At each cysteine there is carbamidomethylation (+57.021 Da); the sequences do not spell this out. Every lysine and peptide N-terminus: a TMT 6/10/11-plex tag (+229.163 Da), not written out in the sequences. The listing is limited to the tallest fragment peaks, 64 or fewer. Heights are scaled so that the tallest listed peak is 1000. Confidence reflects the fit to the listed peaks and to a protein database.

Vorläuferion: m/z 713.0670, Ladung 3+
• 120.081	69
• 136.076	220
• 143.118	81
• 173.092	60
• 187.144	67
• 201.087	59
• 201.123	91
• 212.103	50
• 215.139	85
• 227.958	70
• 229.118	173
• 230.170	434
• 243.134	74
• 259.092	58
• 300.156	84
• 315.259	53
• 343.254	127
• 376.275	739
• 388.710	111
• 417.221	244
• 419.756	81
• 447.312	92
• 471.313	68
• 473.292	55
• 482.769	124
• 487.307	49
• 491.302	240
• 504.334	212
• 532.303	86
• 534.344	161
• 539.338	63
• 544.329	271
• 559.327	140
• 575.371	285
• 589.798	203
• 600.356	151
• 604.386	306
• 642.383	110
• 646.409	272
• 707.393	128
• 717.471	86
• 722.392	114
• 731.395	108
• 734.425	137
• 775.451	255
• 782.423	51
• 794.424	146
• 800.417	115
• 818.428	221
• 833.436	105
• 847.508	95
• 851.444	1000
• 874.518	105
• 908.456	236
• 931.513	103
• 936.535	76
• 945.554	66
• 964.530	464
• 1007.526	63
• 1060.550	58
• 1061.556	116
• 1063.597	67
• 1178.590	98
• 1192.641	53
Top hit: AATAYSGIVEAVEAAQK
Est. probability: 0.99
Elemental formula: C89[13C]8H159N21[15N]2O30
Calculated mass: 2136.1832 Da
Error: -1.9 ppm
Intensity explained: 55%
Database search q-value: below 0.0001
Precursor neutral mass: 2136.179 Da
Ions assigned:
• 120.081	69 ?
• 136.076	220 Y immonium
• 143.118	81 ?
• 173.092	60 internal AT
• 187.144	67 ?
• 201.087	59 internal EA
• 201.123	91 internal VE-28
• 212.103	50 ?
• 215.139	85 ?
• 227.958	70 ?
• 229.118	173 internal VE
• 230.170	434 whole tag
• 243.134	74 ?
• 259.092	58 ?
• 300.156	84 internal VEA
• 315.259	53 ?
• 343.254	127 ?
• 376.275	739 y1
• 388.710	111 ?
• 417.221	244 ?
• 419.756	81 ?
• 447.312	92 ?
• 471.313	68 ?
• 473.292	55 b3
• 482.769	124 ?
• 487.307	49 y2-17
• 491.302	240 ?
• 504.334	212 y2
• 532.303	86 ?
• 534.344	161 ?
• 539.338	63 ?
• 544.329	271 b4
• 559.327	140 ?
• 575.371	285 y3
• 589.798	203 ?
• 600.356	151 ?
• 604.386	306 ?
• 642.383	110 ?
• 646.409	272 y4
• 707.393	128 b5
• 717.471	86 ?
• 722.392	114 ?
• 731.395	108 ?
• 734.425	137 ?
• 775.451	255 y5
• 782.423	51 ?
• 794.424	146 b6
• 800.417	115 ?
• 818.428	221 ?
• 833.436	105 b7-18
• 847.508	95 ?
• 851.444	1000 b7
• 874.518	105 y6
• 908.456	236 ?
• 931.513	103 ?
• 936.535	76 a8
• 945.554	66 y7
• 964.530	464 b8
• 1007.526	63 ?
• 1060.550	58 ?
• 1061.556	116 ?
• 1063.597	67 b9
• 1178.590	98 ?
• 1192.641	53 b10

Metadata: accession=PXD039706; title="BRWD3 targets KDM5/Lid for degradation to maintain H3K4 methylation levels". Source species: Drosophila melanogaster. Sample conditions: material: embryos; time: 18-24 h after egg laying; extract: anti-HA immunoprecipitation; mixed conditions: BRWD3-HA IP and Oregon-R control IP, 3 replicates each. The proteins had been digested by trypsin. MS/MS on Orbitrap Fusion, fragmentation by HCD.